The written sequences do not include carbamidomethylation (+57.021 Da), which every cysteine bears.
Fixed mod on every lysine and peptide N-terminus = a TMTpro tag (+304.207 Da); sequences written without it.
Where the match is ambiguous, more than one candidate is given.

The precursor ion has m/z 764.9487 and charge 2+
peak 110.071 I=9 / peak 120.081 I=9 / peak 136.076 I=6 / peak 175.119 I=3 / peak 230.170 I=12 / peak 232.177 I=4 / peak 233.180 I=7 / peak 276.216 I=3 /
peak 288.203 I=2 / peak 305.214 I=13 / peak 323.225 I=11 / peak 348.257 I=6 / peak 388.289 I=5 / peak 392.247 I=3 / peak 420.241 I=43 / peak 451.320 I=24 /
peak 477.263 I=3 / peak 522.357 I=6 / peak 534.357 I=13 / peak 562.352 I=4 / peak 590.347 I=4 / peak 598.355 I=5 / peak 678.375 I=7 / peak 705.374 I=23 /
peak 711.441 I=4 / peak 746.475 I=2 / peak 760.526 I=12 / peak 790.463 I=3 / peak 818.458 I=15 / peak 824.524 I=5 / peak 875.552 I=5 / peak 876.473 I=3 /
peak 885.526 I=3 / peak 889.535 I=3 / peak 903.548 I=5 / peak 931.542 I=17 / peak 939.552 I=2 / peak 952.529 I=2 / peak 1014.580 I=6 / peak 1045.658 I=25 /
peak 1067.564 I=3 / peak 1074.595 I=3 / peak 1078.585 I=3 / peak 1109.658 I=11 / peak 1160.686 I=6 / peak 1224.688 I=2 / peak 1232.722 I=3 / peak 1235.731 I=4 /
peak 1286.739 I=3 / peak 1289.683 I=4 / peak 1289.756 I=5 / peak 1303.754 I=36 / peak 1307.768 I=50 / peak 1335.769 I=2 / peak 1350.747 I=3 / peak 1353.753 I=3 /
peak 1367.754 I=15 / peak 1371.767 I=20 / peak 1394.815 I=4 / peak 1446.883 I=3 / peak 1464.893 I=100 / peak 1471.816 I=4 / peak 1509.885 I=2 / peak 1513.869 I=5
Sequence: N(deam)GIDLLM(ox)K, probability 0.99
PTMs: deamidation on N1 and oxidation on M7
Formula: C55[13C]14H119N11[15N]4O20S
Explained intensity: 39%
Bond coverage: 7 of 7
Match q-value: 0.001
Protein match: Actin-related protein 2/3 complex subunit 5-like protein (Arpc5l, A1L108)
Measured neutral mass: 1527.883 Da
Peak annotations: {"420.241": "b1", "1045.658": "y7-CH4SO", "451.320": "y1", "705.374": "b4", "931.542": "b6", "818.458": "b5", "534.357": "y2-CH4SO", "305.214": "intact tag", "760.526": "y4-CH4SO", "1109.658": "y7", "1014.580": "b7-CH4SO", "824.524": "y4", "598.355": "y2", "903.548": "a6", "875.552": "y5-CH4SO", "562.352": "a3", "590.347": "b3", "711.441": "y3", "1078.585": "b7", "477.263": "b2", "790.463": "a5", "392.247": "a1", "939.552": "y5"}

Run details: Organism of origin: Rattus norvegicus. Conditions of this sample: material: hippocampus; time: aged (70 weeks old at start); tmt mix: ethanol gavage and water gavage rats; fraction: 3. The protein sample was treated with trypsin for digestion. Data were collected on Q Exactive HF.